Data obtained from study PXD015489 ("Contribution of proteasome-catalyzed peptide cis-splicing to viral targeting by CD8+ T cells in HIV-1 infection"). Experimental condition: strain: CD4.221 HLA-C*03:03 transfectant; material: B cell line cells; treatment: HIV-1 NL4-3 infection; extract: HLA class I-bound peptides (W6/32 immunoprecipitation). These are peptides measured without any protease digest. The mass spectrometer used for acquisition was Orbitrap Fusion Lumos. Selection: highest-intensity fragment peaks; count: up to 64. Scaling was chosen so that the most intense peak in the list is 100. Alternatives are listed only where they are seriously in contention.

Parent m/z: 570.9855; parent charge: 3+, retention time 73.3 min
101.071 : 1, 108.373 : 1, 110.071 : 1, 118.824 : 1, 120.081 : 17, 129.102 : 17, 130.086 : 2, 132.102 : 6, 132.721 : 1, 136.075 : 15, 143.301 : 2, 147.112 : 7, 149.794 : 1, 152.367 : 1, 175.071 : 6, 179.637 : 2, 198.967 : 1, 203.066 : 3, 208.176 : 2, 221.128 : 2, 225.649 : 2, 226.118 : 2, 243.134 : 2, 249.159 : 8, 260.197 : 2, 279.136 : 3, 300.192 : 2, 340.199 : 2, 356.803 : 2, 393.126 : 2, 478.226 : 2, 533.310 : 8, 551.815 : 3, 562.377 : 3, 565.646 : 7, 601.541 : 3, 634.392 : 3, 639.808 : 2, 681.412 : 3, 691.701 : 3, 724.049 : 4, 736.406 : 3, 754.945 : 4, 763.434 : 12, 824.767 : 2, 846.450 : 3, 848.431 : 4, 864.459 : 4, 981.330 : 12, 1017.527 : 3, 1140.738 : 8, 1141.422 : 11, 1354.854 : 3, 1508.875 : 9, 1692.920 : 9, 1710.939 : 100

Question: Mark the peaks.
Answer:
  101.071 imm(Q)
  120.081 imm(F)
  129.102 y1-H2O
  130.086 y1-NH3
  147.112 y1
  175.071 a2
  203.066 b2
  260.197 y2
  478.226 b4
  551.815 y9-H2O++
  634.392 y5
  681.412 y11++
  754.945 y12++
  763.434 y6
  1508.875 y12
  1710.939 parent

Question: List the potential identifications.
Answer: DSFKLQTKEFQVLK
Conf.: almost certain
Next best: none found

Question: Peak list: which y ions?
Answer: y1, y2, y5, y6, y11 and y12.

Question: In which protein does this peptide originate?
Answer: Beta-galactoside alpha-2,6-sialyltransferase 1 (ST6GAL1, P15907), residues 36 to 49.

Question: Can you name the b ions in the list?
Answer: b2 and b4.